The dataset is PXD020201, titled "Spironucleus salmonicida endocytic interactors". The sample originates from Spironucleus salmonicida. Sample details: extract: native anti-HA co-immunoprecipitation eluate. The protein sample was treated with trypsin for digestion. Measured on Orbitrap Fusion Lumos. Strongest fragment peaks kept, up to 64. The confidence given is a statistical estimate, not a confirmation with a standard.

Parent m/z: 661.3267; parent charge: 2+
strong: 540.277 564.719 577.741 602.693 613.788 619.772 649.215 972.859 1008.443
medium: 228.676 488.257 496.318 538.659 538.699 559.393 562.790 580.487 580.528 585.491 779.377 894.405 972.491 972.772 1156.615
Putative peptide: ISINDYQNAQR, 90%
Molecular formula: C55H88N18O20 | Precursor mass error: -2.6 ppm | Matched intensity: 20% | Bond coverage: 4 of 10 | Protein match: Uncharacterized protein (SS50377_18756, V6LBU1) | Residues: 431-441 | Precursor neutral mass: 1320.639 Da
Peaks accounted for:
y8+	1008.443
y6+	779.377
y7+	894.405
y4+	488.257